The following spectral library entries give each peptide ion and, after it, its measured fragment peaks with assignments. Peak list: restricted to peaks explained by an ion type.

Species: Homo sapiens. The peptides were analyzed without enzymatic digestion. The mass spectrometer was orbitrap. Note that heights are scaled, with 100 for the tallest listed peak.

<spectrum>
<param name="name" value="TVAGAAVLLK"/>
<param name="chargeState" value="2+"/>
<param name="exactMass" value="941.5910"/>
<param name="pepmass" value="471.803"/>
<m_z>72.08 74.06 84.08 86.10 143.12 147.11 171.11 173.13 183.11 200.10 201.12 260.20 271.14 272.16 299.17 373.28 543.39 614.42 671.44 742.48</m_z>
<height>12 4 1 9 2 3 2 100 1 2 27 3 5 1 3 8 2 2 13 63</height>
<ann>"Imm-V" "a1" "Imm-K-NH3" "Imm-L/I" "internal VA-CO" "y1" "internal VA" "a2" "b2-H2O" "internal AGA" "b2" "y2" "internal AGAA" "b3" "internal VAGA" "y3" "y5" "y6" "y7" "y8"</ann>
</spectrum>
Probability correct: 0.99

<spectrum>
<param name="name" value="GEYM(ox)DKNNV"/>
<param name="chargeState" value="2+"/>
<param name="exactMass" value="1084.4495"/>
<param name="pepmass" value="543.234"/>
<m_z>84.08 87.06 88.04 102.06 118.09 136.08 159.08 187.07 215.10 229.09 232.13 244.13 311.11 350.14 426.13 474.27 497.17 554.23 572.27 589.29 719.31 736.33 790.34 836.34 837.32 854.34 882.37 899.39 951.35 968.39</m_z>
<height>13 13 4 8 14 100 53 48 8 5 8 5 9 16 7 6 6 7 8 30 14 30 7 5 5 10 14 31 11 6</height>
<ann>"Imm-K-NH3" "Imm-N" "Imm-D" "Imm-E" "y1" "Imm-Y" "a2" "b2" "y2-NH3" "internal NN" "y2" "internal DK" "internal YM(ox)" "b3" "internal YM(ox)D" "y4" "b4" "internal YM(ox)DK" "y5-NH3" "y5" "y6-NH3" "y6" "b7-CH4SO" "b7-H2O" "b7-NH3" "b7" "y7-NH3" "y7" "b8-NH3" "b8"</ann>
</spectrum>
Probability correct: 0.99